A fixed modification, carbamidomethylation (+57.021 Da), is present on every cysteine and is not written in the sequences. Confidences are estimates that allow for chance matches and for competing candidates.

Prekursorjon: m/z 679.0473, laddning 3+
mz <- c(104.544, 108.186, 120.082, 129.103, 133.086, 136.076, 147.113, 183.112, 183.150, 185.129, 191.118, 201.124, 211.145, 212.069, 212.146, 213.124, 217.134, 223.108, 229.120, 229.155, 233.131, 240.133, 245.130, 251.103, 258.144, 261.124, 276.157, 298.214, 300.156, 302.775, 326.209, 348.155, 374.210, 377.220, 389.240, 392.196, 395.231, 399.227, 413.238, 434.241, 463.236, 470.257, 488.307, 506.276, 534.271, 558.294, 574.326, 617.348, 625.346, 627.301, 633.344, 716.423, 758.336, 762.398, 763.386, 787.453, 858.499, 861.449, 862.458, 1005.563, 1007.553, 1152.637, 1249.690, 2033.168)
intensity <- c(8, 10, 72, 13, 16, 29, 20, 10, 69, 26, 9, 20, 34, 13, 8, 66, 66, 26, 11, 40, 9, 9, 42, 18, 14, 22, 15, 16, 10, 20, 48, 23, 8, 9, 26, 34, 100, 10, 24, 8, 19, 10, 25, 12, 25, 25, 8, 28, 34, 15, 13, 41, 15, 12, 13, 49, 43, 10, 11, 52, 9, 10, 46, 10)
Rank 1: [+27.9949]-ALLSYPLPFFAAVEVLEK, 0.85
Modifications: formylation on the N-terminus
Precursor error: +6.0 ppm
Bonds covered: 14 of 17
Measured neutral mass: 2034.120 Da
Residues whose order the peaks leave open: A1-L2, Y5-L7
Annotated peaks: 395.231 (b4-H2O), 120.082 (immonium F), 183.150 (int. PL-CO), 213.124 (b2), 217.134 (int. PF-CO), 1005.563 (y9), 787.453 (y7), 326.209 (b3), 1249.690 (y11), 858.499 (y8), 245.130 (int. PF), 716.423 (y6), 392.196 (int. PFF), 625.346 (y11++), 211.145 (int. PL), 136.076 (immonium Y), 617.348 (y5), 185.129 (a2), 223.108 (int. SY-CO), 389.240 (y3), 488.307 (y4), 534.271 (int. PFFAA), 558.294 (b5-H2O), 413.238 (b4), 348.155 (int. SYP), 261.124 (int. YP), 147.113 (y1), 201.124 (int. LS), 463.236 (int. PFFA), 251.103 (int. SY), 298.214 (a3), 276.157 (y2), 258.144 (y2-H2O), 633.344 (int. PFFAAV), 129.103 (y1-H2O), 229.120 (int. VE), 183.112 (int. LS-H2O), 1152.637 (y10), 300.156 (int. AVE), 399.227 (int. AVEV), 233.131 (int. YP-CO), 374.210 (int. YPL)

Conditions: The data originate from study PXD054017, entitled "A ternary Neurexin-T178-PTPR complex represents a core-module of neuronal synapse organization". Organisms in this study: Mus musculus and Rattus norvegicus. The protein sample was treated with trypsin for digestion. Precursors were fragmented using HCD.